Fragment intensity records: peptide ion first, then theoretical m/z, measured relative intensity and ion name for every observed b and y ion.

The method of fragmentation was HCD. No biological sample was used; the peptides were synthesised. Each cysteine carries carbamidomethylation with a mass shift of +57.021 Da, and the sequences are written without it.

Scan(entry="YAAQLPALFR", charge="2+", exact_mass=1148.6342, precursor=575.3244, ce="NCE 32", ions=[(603.361, 100, "y5"), (235.108, 46, "b2"), (716.445, 36, "y6"), (915.541, 29, "y8"), (844.504, 21, "y7"), (175.119, 13, "y1"), (434.203, 11, "b4"), (306.145, 10, "b3"), (986.578, 7, "y9"), (547.287, 6, "b5"), (302.184, 5, "y5^2+"), (322.187, 5, "y2"), (506.309, 3, "y4"), (358.726, 2, "y6^2+"), (975.530, 1, "b9"), (715.377, 1, "b7"), (422.756, 1, "y7^2+"), (644.340, 1, "b6")])

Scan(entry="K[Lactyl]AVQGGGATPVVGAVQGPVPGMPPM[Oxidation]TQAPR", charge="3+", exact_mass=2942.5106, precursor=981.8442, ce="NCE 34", ions=[(457.232, 100, "y8^2+"), (913.456, 97, "y8"), (1198.571, 87, "y11"), (175.119, 53, "y1"), (842.437, 47, "b9"), (599.789, 45, "y11^2+"), (371.229, 40, "b3"), (1394.692, 27, "y13"), (1038.558, 25, "b11"), (1137.590, 23, "y23^2+"), (1451.713, 23, "y14"), (597.828, 21, "b13^2+"), (272.172, 19, "y2"), (519.783, 19, "b11^2+"), (499.287, 16, "b4"), (272.160, 15, "b2"), (1265.685, 15, "b14"), (371.198, 11, "b8^2+"), (741.389, 11, "b8"), (816.403, 11, "y7"), (471.267, 10, "y4"), (408.705, 10, "y7^2+"), (572.315, 9, "y5"), (569.317, 9, "b12^2+"), (343.209, 8, "y3")])

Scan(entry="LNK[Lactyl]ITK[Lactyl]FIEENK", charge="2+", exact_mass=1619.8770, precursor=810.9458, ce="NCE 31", ions=[(428.250, 100, "b3"), (1080.557, 48, "y8"), (519.241, 30, "y4"), (1193.641, 21, "y9"), (779.393, 21, "y6"), (261.156, 20, "y2"), (632.325, 18, "y5"), (228.134, 17, "b2"), (390.198, 17, "y3"), (390.200, 17, "y6^2+"), (979.509, 15, "y7"), (147.113, 15, "y1"), (1393.757, 13, "y10"), (697.382, 9, "y10^2+"), (642.382, 6, "b5"), (541.334, 5, "b4"), (842.498, 5, "b6"), (989.567, 4, "b7"), (540.782, 2, "y8^2+"), (754.404, 1, "y11^2+"), (1507.800, 1, "y11")])

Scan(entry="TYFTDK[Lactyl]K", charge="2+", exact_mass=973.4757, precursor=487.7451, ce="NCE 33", ions=[(710.372, 100, "y5"), (347.229, 71, "y2"), (563.304, 39, "y4"), (265.118, 29, "b2"), (147.113, 21, "y1"), (462.256, 21, "y3"), (873.435, 9, "y6")])

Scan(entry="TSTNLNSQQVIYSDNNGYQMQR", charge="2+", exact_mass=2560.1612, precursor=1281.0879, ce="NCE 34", ions=[(1375.570, 100, "y11"), (1010.447, 81, "y8"), (1488.654, 74, "y12"), (1212.506, 70, "y10"), (175.119, 45, "y1"), (1587.722, 37, "y13"), (1125.474, 30, "y9"), (517.262, 27, "b5"), (434.218, 19, "y3"), (782.361, 15, "y6"), (562.277, 14, "y4"), (725.340, 13, "y5")])

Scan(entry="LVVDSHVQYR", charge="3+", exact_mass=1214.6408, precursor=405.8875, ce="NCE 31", ions=[(502.251, 100, "y8^2+"), (395.204, 64, "y6^2+"), (452.717, 50, "y7^2+"), (565.309, 49, "y4"), (466.241, 40, "y3"), (351.688, 37, "y5^2+"), (213.160, 34, "b2"), (904.427, 28, "y7"), (175.119, 25, "y1"), (789.400, 19, "y6"), (551.786, 18, "y9^2+"), (338.182, 14, "y2"), (702.368, 11, "y5"), (1003.496, 1, "y8"), (312.228, 1, "b3")])

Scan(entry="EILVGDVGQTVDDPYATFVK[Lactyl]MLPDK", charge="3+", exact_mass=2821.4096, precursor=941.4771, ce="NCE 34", ions=[(359.193, 100, "y3"), (243.134, 40, "b2"), (472.277, 32, "y4"), (356.218, 30, "b3"), (803.433, 29, "y6"), (1150.618, 23, "y9"), (147.113, 23, "y1"), (902.502, 20, "y7"), (1221.655, 16, "y10"), (1049.570, 13, "y8"), (1341.653, 11, "b13"), (726.403, 10, "b7"), (455.286, 10, "b4"), (603.317, 9, "y5"), (627.335, 8, "b6"), (262.140, 8, "y2"), (1481.771, 7, "y12"), (1012.531, 7, "b10")])

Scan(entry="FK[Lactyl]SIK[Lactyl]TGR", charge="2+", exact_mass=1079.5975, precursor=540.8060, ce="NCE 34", ions=[(733.420, 100, "y6"), (533.304, 14, "y4"), (348.192, 13, "b2"), (646.388, 13, "y5"), (933.536, 12, "y7"), (175.119, 11, "y1"), (333.188, 7, "y3"), (435.224, 5, "b3"), (467.272, 4, "y7^2+"), (232.140, 3, "y2"), (323.698, 1, "y5^2+")])

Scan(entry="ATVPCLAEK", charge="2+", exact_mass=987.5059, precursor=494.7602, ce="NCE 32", ions=[(717.360, 100, "y6"), (359.184, 40, "y6^2+"), (173.092, 24, "b2"), (816.428, 14, "y7"), (620.307, 8, "y5"), (460.277, 7, "y4"), (147.113, 5, "y1"), (408.718, 5, "y7^2+"), (347.193, 5, "y3"), (276.155, 1, "y2"), (272.160, 1, "b3"), (917.476, 1, "y8"), (642.328, 1, "b6"), (713.365, 1, "b7"), (369.213, 1, "b4"), (310.657, 1, "y5^2+")])

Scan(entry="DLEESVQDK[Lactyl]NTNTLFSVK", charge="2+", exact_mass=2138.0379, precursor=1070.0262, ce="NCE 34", ions=[(229.118, 100, "b2"), (333.213, 66, "y3"), (480.282, 66, "y4"), (358.161, 57, "b3"), (1338.690, 47, "y11"), (1023.547, 44, "y9"), (147.113, 39, "y1"), (1466.749, 34, "y12"), (1223.663, 30, "y10"), (487.203, 25, "b4"), (694.413, 25, "y6"), (593.366, 25, "y5"), (909.504, 24, "y8"), (246.181, 21, "y2"), (808.456, 21, "y7"), (574.235, 13, "b5"), (1652.849, 12, "y14"), (1565.817, 9, "y13"), (673.304, 4, "b6"), (916.389, 4, "b8"), (733.878, 4, "y12^2+")])

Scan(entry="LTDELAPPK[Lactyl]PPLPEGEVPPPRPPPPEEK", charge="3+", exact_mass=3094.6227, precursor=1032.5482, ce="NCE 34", ions=[(1240.668, 100, "y11"), (1030.047, 82, "y19^2+"), (1227.157, 56, "y22^2+"), (1751.896, 30, "y16"), (459.209, 26, "b4"), (620.838, 23, "y11^2+"), (1143.616, 21, "y10"), (793.409, 20, "y7"), (1046.563, 14, "y9"), (330.166, 13, "b3"), (572.311, 11, "y10^2+"), (215.139, 11, "b2"), (147.113, 10, "y1"), (599.304, 8, "y5"), (502.251, 8, "y4"), (1339.737, 8, "y12"), (1525.801, 7, "y14"), (276.155, 5, "y2"), (643.330, 5, "b6"), (1962.033, 4, "y18"), (696.356, 4, "y6"), (876.452, 3, "y16^2+")])

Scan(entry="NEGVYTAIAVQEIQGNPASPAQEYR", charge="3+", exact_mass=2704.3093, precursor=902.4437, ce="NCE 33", ions=[(1018.495, 100, "y9"), (175.119, 82, "y1"), (763.373, 61, "y6"), (338.182, 56, "y2"), (244.093, 50, "b2"), (850.405, 40, "y7"), (1189.560, 36, "y11"), (301.114, 35, "b3"), (921.442, 17, "y8"), (1132.538, 14, "y10"), (919.452, 11, "b9"), (467.225, 10, "y3"), (1317.618, 10, "y12"), (848.415, 9, "b8"), (893.940, 9, "y16^2+"), (509.751, 9, "y9^2+"), (400.183, 8, "b4"), (780.376, 7, "y14^2+"), (844.405, 7, "y15^2+"), (735.331, 6, "b7")])

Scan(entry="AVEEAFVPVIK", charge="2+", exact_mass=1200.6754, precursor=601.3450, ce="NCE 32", ions=[(456.318, 100, "y4"), (171.113, 56, "b2"), (702.455, 20, "y6"), (1031.577, 20, "y9"), (773.492, 20, "y7"), (555.386, 18, "y5"), (902.535, 18, "y8"), (260.197, 15, "y2"), (300.155, 11, "b3"), (147.113, 11, "y1"), (429.198, 7, "b4"), (500.235, 6, "b5"), (647.304, 4, "b6"), (359.265, 1, "y3"), (746.372, 1, "b7"), (387.250, 1, "y7^2+"), (278.197, 1, "y5^2+"), (351.731, 1, "y6^2+")])